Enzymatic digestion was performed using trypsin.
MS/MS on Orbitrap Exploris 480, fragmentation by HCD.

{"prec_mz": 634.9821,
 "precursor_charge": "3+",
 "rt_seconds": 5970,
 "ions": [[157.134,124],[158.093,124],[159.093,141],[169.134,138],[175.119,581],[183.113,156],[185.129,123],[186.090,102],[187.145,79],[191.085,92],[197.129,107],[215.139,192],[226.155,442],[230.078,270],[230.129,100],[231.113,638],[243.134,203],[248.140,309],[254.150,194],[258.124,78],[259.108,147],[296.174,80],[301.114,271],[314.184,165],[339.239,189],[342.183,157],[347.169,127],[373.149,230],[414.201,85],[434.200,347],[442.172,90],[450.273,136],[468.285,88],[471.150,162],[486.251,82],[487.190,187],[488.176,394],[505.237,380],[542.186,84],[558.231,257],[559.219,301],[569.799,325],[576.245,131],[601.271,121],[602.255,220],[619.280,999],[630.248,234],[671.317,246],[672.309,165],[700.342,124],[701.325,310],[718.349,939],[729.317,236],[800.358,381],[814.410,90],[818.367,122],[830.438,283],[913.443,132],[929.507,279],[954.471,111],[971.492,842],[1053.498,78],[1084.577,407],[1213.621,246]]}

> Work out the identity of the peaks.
[(175.119, "y1"), (347.169, "y3"), (434.200, "y4"), (505.237, "y5"), (619.280, "y6"), (718.349, "y7"), (259.108, "b2"), (373.149, "b3"), (488.176, "b4"), (559.219, "b5"), (158.093, "y1-NH3"), (601.271, "y6-H2O"), (602.255, "y6-NH3"), (700.342, "y7-H2O"), (701.325, "y7-NH3"), (814.410, "y8-NH3"), (971.492, "y10-H2O"), (486.251, "y10-H2O²⁺"), (1084.577, "y11-H2O"), (1213.621, "y12-H2O"), (471.150, "b4-NH3"), (542.186, "b5-NH3"), (231.113, "a2"), (157.134, "AL-CO internal"), (185.129, "AL internal"), (187.145, "TI-CO internal"), (197.129, "TI-H2O internal"), (215.139, "TI internal"), (230.078, "ND internal"), (243.134, "LE internal"), (301.114, "NDA internal"), (414.201, "NDAL internal")]

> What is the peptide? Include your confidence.
[Gln->pyro-Glu]-QFNDALELGTIVNASGDR
Probability: 0.90